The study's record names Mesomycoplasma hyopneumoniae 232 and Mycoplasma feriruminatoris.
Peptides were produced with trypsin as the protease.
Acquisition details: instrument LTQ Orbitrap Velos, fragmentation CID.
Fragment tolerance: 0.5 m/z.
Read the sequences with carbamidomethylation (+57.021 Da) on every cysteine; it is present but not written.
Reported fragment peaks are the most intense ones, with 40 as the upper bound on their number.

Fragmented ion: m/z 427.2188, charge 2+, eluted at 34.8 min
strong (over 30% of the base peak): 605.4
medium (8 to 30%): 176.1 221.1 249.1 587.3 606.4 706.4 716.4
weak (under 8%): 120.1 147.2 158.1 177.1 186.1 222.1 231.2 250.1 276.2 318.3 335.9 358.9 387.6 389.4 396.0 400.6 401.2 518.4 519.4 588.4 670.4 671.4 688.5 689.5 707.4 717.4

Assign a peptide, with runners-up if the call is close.
FTSELEK (99%)

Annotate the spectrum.
y1 147.2
y2 276.2
y3 389.4
y4 518.4
y5 605.4
y6 706.4
b2 249.1
y5-H2O 587.3
b2-H2O 231.2
a2 221.1
y4 isotope 519.4
y5 isotope 606.4

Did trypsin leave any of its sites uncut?
No site was missed.

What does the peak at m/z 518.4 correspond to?
m/z: 518.4 | Ion: y4 | Description: the last 4 residues (ELEK), charge 1+